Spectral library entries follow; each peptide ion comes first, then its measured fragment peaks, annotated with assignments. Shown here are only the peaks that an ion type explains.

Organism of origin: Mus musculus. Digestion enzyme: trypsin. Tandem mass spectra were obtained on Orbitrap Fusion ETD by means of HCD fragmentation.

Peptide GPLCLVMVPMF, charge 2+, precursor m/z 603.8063
120.080: 94% [imm(F)]
127.086: 13% [a2]
155.082: 19% [b2]
166.086: 72% [y1]
268.165: 13% [b3]
297.127: 42% [y2]
314.154: 24% [PLC internal]
316.169: 18% [CLV internal]
330.186: 8% [LCL internal]
371.176: 22% [b4]
394.181: 100% [y3]
427.241: 18% [PLCL internal]
484.260: 23% [b5]
526.310: 11% [PLCLV internal]
555.335: 14% [a6]
565.316: 9% [b6-H2O]
583.331: 50% [b6]
657.348: 12% [PLCLVM internal]
686.371: 19% [a7]
714.370: 70% [b7]
813.441: 40% [b8]
How sure: 0.99

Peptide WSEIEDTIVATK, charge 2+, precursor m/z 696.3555
129.102: 12% [y1-H2O]
130.086: 6% [y1-NH3]
147.113: 13% [y1]
159.092: 100% [imm(W)]
187.145: 6% [TI-CO internal]
197.129: 7% [TI-H2O internal]
199.073: 6% [SE-H2O internal]
215.140: 14% [TI internal]
217.082: 10% [SE internal]
243.135: 6% [EI internal]
246.125: 14% [a2]
248.161: 18% [y2]
256.109: 9% [b2-H2O]
274.120: 16% [b2]
319.199: 38% [y3]
328.115: 8% [EDT-H2O internal]
330.167: 7% [SEI internal]
346.127: 6% [EDT internal]
385.153: 31% [b3-H2O]
403.164: 15% [b3]
418.269: 30% [y4]
459.211: 15% [SEIE internal]
531.354: 9% [y5]
632.403: 17% [y6]
747.435: 32% [y7]
858.462: 12% [y8-H2O]
859.444: 5% [y8-NH3]
876.478: 56% [y8]
989.564: 40% [y9]
1100.591: 9% [y10-H2O]
1118.608: 33% [y10]
1187.630: 8% [y11-H2O]
1205.642: 39% [y11]
How sure: 0.99